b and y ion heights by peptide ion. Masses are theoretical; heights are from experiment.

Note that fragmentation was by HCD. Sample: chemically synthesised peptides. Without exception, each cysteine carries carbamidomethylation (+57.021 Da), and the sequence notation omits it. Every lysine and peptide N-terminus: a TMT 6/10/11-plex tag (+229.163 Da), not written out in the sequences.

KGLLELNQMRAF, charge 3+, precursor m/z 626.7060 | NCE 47
166.086=2199 y1
237.123=600 y2
294.218=2500 b1^2
322.728=3999 b2^2
379.270=6201 b3^2
393.224=800 y3
435.812=4299 b4^2
500.334=9999 b5^2
524.265=800 y4
556.876=1800 b6^2
587.428=1600 b1
613.897=1899 b7^2
644.450=600 b2
652.324=600 y5
677.927=300 b8^2
757.534=600 b3
766.366=700 y6
870.618=400 b4
879.451=1100 y7
999.660=600 b5
1008.493=500 y8
1121.577=400 y9
1226.787=200 b7
1291.683=500 y11

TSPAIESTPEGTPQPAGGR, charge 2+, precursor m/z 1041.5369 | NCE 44
175.119=3701 y1
232.140=700 y2
289.162=1600 y3
331.218=9999 b1
360.199=500 y4
418.250=9599 b2
457.252=6000 y5
515.303=700 b3
586.340=9701 b4
682.363=6098 y7
699.424=3999 b5
783.411=800 y8
828.466=4299 b6
840.432=5497 y9
915.498=2500 b7
969.475=400 y10
1016.546=1400 b8
1066.528=4299 y11
1167.575=800 y12
1254.607=2099 y13
1299.663=300 b11
1383.650=1300 y14
1496.734=400 y15
1664.824=800 y17

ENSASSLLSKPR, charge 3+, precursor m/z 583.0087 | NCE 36
175.119=4899 y1
272.172=6601 y2
315.218=1000 y3^2
358.734=1300 y4^2
359.213=3501 b1
415.276=2700 y5^2
471.819=1100 y6^2
473.256=2400 b2
515.335=1200 y7^2
558.851=1700 y8^2
560.288=4299 b3
594.369=1500 y9^2
629.430=1100 y3
631.325=3701 b4
637.885=3000 y10^2
694.907=7001 y11^2
716.462=6601 y4
718.357=3798 b5
738.427=7597 b10^2
786.953=6201 b11^2
805.389=9999 b6
829.546=5497 y5
918.473=5898 b7
942.630=1899 y6
1029.662=2300 y7
1031.557=1800 b8
1116.694=3200 y8
1118.589=1200 b9
1187.731=1000 y9
1274.763=1100 y10
1388.806=500 y11

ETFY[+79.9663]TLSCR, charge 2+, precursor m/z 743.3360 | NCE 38
175.119=9901 y1
335.150=4699 y2
359.213=9999 b1
422.182=5000 y3
460.260=4099 b2
535.266=1800 y4
607.329=5698 b3
636.313=1700 y5
850.359=3501 b4
879.343=1200 y6
951.406=3300 b5
1026.411=1800 y7
1064.490=1500 b6
1127.459=3601 y8
1151.522=500 b7

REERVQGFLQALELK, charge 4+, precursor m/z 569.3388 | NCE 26
245.184=600 y2^2
309.705=100 y3^2
366.247=400 y4^2
376.276=4499 y1
448.924=200 b9^3
489.360=5400 y2
491.611=3601 b10^3
515.290=7201 b11^3
552.984=2300 b12^3
595.998=5698 b13^3
616.341=100 b8^2
618.402=5898 y3
633.693=500 b14^3
672.883=700 b9^2
731.486=1000 y4
736.912=2700 b10^2
772.431=9999 b11^2
802.524=500 y5
828.973=2600 b12^2
893.494=3000 b13^2

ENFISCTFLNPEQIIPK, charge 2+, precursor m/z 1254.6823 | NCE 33
359.213=400 b1
376.276=600 y1
473.256=400 b2
473.328=9999 y2
586.413=1500 y3
620.324=1000 b3
699.497=400 y4
733.408=1300 b4
820.440=500 b5
827.555=300 y5
980.471=300 b6
1053.651=1100 y7
1081.519=500 b7
1167.693=400 y8
1228.587=700 b8
1341.671=1000 b9
1455.714=1500 b10

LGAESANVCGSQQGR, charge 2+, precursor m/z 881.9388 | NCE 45
175.119=7597 y1
232.140=2600 y2
343.254=7402 b1
360.199=2099 y3
400.276=8700 b2
471.313=6201 b3
488.258=900 y4
575.290=1300 y5
600.355=8197 b4
632.311=2800 y6
687.387=7499 b5
758.425=5600 b6
792.342=1800 y7
872.468=9999 b7
891.410=1200 y8
971.536=1400 b8
1005.453=1000 y9
1076.490=900 y10
1131.567=400 b9
1163.522=1800 y11
1292.565=400 y12
1363.602=300 y13
1420.623=1000 y14

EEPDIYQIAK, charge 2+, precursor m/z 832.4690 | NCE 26
359.213=2400 b1
376.276=3300 y1
447.313=3501 y2
488.255=9799 b2
560.397=1600 y3
588.845=400 y8^2
688.456=1600 y4
700.335=6000 b4
813.419=2199 b5
851.519=2300 y5
964.603=6601 y6
976.482=700 b6
1104.541=1600 b7
1176.683=9999 y8
1217.625=2600 b8
1288.662=2800 b9
1305.725=2099 y9

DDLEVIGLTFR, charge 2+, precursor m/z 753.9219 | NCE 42
175.119=6298 y1
322.187=1500 y2
345.197=3999 b1
423.235=800 y3
460.224=9301 b2
536.319=500 y4
573.308=2199 b3
593.341=1600 y5
702.351=9999 b4
706.425=1300 y6
801.419=6201 b5
805.493=2099 y7
914.503=1400 b6
934.536=900 y8
971.525=2900 b7
1047.620=2700 y9
1084.609=300 b8
1162.647=1600 y10
1185.656=100 b9

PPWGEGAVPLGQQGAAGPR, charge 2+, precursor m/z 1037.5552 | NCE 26
175.119=1384 y1
272.172=461 y2
327.223=615 b1
329.193=461 y3
528.289=308 y6
610.355=1384 b3
667.377=923 b4
796.419=3537 b5
841.427=1077 y9
853.441=769 b6
924.478=3999 b7
1023.546=9843 b8
1051.564=9999 y11
1150.633=1538 y12
1233.683=1538 b10
1278.691=3845 y14
1418.763=615 b12
1464.755=2153 y16
1546.822=615 b13
1650.835=615 y17
1674.880=615 b15
1745.917=615 b16
1747.887=4460 y18
1802.939=615 b17
1899.991=615 b18

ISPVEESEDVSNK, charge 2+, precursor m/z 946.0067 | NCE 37
343.254=9999 b1
376.276=4399 y1
430.286=9799 b2
490.319=3200 y2
527.339=400 b3
577.351=6601 y3
626.407=2300 b4
676.419=6899 y4
731.367=100 y11^2
755.450=3000 b5
774.883=100 y12^2
791.446=2500 y5
884.493=2300 b6
920.489=1200 y6
971.525=1000 b7
1007.521=3000 y7
1100.567=900 b8
1136.563=1800 y8
1215.594=4599 b9
1265.606=1899 y9
1314.663=1000 b10
1364.674=500 y10
1401.695=400 b11
1461.727=3100 y11
1515.738=400 b12
1548.759=2600 y12

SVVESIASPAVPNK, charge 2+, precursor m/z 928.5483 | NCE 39
317.202=1700 b1
376.276=1899 y1
416.271=2700 b2
490.319=500 y2
515.339=1999 b3
587.371=9999 y3
644.382=2500 b4
686.440=800 y4
731.414=2900 b5
757.477=100 y5
844.498=1500 b6
854.530=1400 y6
915.535=1899 b7
941.562=500 y7
1002.567=1400 b8
1012.599=400 y8
1125.683=100 y9
1170.657=600 b10
1212.715=200 y10
1269.725=400 b11

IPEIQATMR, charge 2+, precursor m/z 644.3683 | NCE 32
175.119=1300 y1
306.159=200 y2
343.254=5698 b1
473.245=300 y8^2
478.244=200 y4
569.350=700 b3
606.303=200 y5
682.434=400 b4
719.387=800 y6
810.492=400 b5
848.429=200 y7
881.529=400 b6
945.482=9999 y8
982.577=400 b7
1113.618=300 b8